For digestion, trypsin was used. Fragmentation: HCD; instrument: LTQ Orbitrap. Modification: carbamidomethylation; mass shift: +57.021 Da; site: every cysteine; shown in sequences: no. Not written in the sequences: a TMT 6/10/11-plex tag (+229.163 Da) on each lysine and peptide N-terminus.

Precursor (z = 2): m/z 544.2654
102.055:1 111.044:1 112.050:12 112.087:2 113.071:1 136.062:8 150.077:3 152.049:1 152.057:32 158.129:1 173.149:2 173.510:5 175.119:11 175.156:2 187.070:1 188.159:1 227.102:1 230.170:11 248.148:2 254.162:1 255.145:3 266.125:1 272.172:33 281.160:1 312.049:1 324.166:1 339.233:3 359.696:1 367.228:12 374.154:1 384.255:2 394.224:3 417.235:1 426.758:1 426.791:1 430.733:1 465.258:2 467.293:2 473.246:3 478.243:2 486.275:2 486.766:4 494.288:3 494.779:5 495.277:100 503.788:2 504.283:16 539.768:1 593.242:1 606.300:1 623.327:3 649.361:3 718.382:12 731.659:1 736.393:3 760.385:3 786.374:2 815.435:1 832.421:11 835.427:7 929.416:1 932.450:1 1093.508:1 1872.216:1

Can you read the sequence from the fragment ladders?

Converting the precursor at m/z 544.2654 (2+) to neutral mass gives 1086.516 Da.

y series from the C-terminal end, starting value H2O + H+ (19.018):
y1 175.119: +156.101 = R
y2 272.172: +97.053 = P
y? 593.242: +321.070 = a gap of unknown composition
From the last y ion up to MH+: 494.28 = a gap that may be H + Q, after taking off the terminal +229.16 (this step gives no order)

The b series goes from the N-terminus, and its starting value is a proton (1.007):
b1 367.228: +366.221 = H with the terminal +229.16
b? 649.361: +282.133 = a gap of unknown composition
Mass difference, last b ion to MH+ minus H2O: 420.15 = a gap of unknown composition

Between the cleavages of b 367.228 and y 593.242, by the precursor mass: 128.06 = Q
Between the cleavages of b 649.361 and y 593.242, by the precursor mass: 154.07 = a gap that may be G + P (this step gives no order)
Between the cleavages of b 649.361 and y 272.172, by the precursor mass: 167.00 = S(+79.97)

Together the steps give HQ(154.07 Da)S(ph)PR, with each open stretch written as its mass.

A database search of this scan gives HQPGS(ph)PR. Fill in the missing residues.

Gap 154.07 -> PG (154.074)
Whole peptide: calculated 1086.517 Da, measured 1086.516.

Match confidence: near certain, 99%
Ion assignments: y2 at 272.172, b5-H3PO4 at 718.382, b1 at 367.228, y1 at 175.119, whole tag at 230.170, a1 at 339.233, y6-H3PO4 at 623.327, y2-NH3 at 255.145, b4 at 649.361, a2 at 467.293, immonium R-NH3 at 112.087, b5-H3PO4(2+) at 359.696, b6-H3PO4 at 815.435, y2-H2O at 254.162, y5 at 593.242